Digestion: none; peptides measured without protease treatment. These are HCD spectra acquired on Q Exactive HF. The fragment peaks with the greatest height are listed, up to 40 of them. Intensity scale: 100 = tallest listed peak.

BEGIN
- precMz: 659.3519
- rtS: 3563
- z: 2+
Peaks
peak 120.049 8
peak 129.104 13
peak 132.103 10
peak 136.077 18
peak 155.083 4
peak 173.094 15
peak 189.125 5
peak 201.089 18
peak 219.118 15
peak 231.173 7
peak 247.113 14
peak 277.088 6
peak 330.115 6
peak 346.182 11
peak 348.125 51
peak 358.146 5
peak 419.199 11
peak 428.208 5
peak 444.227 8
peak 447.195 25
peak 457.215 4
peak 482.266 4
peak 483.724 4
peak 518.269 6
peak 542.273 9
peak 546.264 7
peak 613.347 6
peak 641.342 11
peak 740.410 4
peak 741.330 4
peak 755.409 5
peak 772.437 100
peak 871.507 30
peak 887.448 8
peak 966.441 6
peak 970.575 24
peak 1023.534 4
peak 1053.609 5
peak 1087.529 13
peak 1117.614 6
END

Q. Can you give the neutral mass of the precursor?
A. Taking the proton mass 1.00728 off the m/z and then multiplying by 2 gives 1316.689 Da.

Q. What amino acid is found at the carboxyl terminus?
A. Leucine or isoleucine, symbol L/I.

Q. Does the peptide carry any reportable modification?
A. Modified: yes (oxidation on M3).

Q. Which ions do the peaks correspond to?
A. 132.10 -> y1 | 173.09 -> a2 | 201.09 -> b2 | 219.12 -> M[Oxidation]V-CO internal | 231.17 -> y2 | 247.11 -> M[Oxidation]V internal | 277.09 -> EM[Oxidation] internal | 330.12 -> b3-H2O | 346.18 -> M[Oxidation]VV internal | 348.13 -> b3 | 419.20 -> a4 | 447.20 -> b4 | 482.27 -> b5-CH4SO | 518.27 -> a5 | 542.27 -> PRSSN internal | 546.26 -> b5 | 641.34 -> PRSSNV internal | 755.41 -> y7-NH3 | 772.44 -> y7 | 871.51 -> y8 | 970.58 -> y9 | 1023.53 -> b10-CH4SO | 1053.61 -> y10-CH4SO | 1087.53 -> b10 | 1117.61 -> y10

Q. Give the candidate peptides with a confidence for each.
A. AEM[Oxidation]VVPRSSNVL (confidence 99%)

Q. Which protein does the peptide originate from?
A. V-type proton ATPase subunit C 1 (ATP6V1C1, P21283), residues 205 to 216.